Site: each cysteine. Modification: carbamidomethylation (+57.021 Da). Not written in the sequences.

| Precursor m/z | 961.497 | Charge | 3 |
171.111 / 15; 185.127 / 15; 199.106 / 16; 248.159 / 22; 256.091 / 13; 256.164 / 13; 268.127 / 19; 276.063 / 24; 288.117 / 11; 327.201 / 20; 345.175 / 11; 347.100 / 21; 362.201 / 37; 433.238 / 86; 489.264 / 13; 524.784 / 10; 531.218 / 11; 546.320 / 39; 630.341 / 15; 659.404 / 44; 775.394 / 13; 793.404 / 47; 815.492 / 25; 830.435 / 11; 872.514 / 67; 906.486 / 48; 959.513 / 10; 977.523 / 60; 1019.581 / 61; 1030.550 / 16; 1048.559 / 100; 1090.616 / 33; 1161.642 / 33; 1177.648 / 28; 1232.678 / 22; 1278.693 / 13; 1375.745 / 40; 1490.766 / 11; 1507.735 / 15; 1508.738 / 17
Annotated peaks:
248.159,y2 +TK
362.201,y3 +N
433.238,y4 +A
546.320,y5 +I
659.404,y6 +L
815.492,y8 +GV
872.514,y9 +G
1019.581,y10 +F
1090.616,y11 +A
1177.648,y12 +S
1278.693,y13 +T
1375.745,y14 +P
1490.766,y15 +D
630.341,b6
793.404,b7 +Y
906.486,b8 +L
977.523,b9 +A
489.264,b9++
1048.559,b10 +A
524.784,b10++
1161.642,b11 +L
1232.678,b12 +A
1507.735,b14 +CD
345.175,y3-NH3
775.394,b7-H2O
959.513,b9-H2O
1030.550,b10-H2O
171.111,internal-PT-CO
185.127,internal-LA
199.106,internal-PT
256.164,internal-LAA
276.063,internal-CD
288.117,internal-SEA
327.201,internal-AALA
347.100,internal-ACD
1508.738,b14 iso1
Possible sequences:
1. KTISEAYLAALACDPTSAFGGVLIANTK [99%]
Molecular formula: C128H208N32O41S; Theoretical neutral mass: 2881.4895 Da; Matched intensity: 95%; From protein: Bifunctional purine biosynthesis protein PurH (purH, A5FJX9); Taxon: Flavobacterium johnsoniae; Observed mass: 2881.469 Da; Order taken from the database: K1-A6, G21-V22, T27-K28

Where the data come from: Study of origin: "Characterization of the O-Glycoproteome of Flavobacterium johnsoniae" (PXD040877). Species sampled: Flavobacterium johnsoniae UW101. Conditions of this sample: strain: UW101; material: soluble fraction; extract: SDS-PAGE gel bands, trypsin digest. Proteolysis was carried out with trypsin. The instrument in this experiment was Orbitrap Fusion Lumos.